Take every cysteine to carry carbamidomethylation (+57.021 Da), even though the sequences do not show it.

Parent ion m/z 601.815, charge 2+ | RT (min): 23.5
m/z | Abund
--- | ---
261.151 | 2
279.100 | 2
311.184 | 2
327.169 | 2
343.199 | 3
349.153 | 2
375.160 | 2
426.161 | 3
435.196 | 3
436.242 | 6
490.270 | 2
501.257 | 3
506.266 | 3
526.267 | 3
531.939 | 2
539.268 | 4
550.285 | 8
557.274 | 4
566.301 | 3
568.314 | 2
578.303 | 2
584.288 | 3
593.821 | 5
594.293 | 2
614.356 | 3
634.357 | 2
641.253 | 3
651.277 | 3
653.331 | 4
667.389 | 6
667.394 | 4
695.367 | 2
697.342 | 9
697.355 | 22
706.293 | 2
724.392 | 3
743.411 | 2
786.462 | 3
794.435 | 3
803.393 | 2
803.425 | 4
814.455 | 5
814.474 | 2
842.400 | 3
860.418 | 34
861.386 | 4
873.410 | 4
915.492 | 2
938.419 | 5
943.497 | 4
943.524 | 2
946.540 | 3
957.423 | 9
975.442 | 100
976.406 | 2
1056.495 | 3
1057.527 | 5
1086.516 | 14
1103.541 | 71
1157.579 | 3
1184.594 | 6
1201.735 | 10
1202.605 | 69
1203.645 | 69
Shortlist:
1. VKDYFNTSTK - 90%
Mods: none; Matched intensity: 59%; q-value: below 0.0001; Protein match: 1-phosphatidylinositol phosphodiesterase (D1632_04085, A0A3M7LGE2); Protein positions: 297-306; Species: Chryseobacterium nematophagum; Observed mass: 1201.615 Da
Peak assignments: 975.442 [y8+]; 1103.541 [y9+]; 1202.605 [prec+]; 860.418 [y7+]; 697.355 [y6+]; 1086.516 [y9-NH3+]; 550.285 [y5+]; 436.242 [y4+]; 653.331 [b5+]; 343.199 [b3+]; 842.400 [y7-H2O+]; 1056.495 [b9+]; 506.266 [b4+]; 327.169 [b5++]; 279.100 [int. DY]

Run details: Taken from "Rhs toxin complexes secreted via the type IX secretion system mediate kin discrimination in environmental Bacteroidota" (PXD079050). Taxonomy: Chryseobacterium nematophagum. The sample: material: culture supernatant (secreted proteins); genotype: wild type; time: overnight culture; extract: TCA precipitation. enzyme=trypsin. MS/MS acquired on timsTOF HT.